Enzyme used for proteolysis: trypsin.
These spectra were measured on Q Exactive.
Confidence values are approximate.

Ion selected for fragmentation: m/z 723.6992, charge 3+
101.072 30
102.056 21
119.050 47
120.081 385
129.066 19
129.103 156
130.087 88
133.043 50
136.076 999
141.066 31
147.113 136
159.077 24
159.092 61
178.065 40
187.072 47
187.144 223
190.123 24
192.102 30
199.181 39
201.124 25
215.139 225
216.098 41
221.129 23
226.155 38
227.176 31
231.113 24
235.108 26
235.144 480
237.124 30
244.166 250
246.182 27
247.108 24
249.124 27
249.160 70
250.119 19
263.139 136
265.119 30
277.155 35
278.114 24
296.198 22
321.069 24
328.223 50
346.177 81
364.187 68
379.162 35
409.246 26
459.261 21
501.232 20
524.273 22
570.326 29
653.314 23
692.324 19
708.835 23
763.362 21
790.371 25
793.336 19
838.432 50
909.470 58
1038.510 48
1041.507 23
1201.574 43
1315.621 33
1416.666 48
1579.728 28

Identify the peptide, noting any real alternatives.
1) YVTLIYTNYEAGKEDYVK, 0.99

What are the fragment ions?
| m/z | ion |
|---|---|
| 136.076 | immonium Y |
| 235.144 | a(2) |
| 215.139 | int(TL) |
| 187.144 | int(TL-28) |
| 129.103 | y(1)-18 |
| 147.113 | y(1) |
| 263.139 | b(2) |
| 130.087 | y(1)-17 |
| 346.177 | b(3)-18 |
| 249.160 | int(IY-28) |
| 364.187 | b(3) |
| 909.470 | y(8) |
| 328.223 | int(TLI) |
| 838.432 | y(7) |
| 1038.510 | y(9) |
| 1416.666 | y(12) |
| 1201.574 | y(10) |
| 216.098 | int(TN) |
| 199.181 | int(LI-28) |
| 379.162 | int(YTN) |
| 277.155 | int(IY) |
| 1315.621 | y(11) |
| 227.176 | int(LI) |
| 101.072 | int(AG-28) |
| 265.119 | int(YT) |
| 237.124 | int(YT-28) |
| 1579.728 | y(13) |
| 246.182 | y(2) |
| 409.246 | y(3) |
| 201.124 | int(VT) |
| 790.371 | y(13)(2+) |
| 247.108 | int(YT-18) |
| 278.114 | int(NY) |
| 708.835 | y(12)(2+) |
| 653.314 | y(5) |
| 524.273 | y(4) |
| 459.261 | b(4)-18 |
| 102.056 | immonium E |
| 250.119 | int(NY-28) |
| 129.066 | int(AG) |

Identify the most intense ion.
Identity of m/z 136.076: immonium Y - the immonium ion of tyrosine.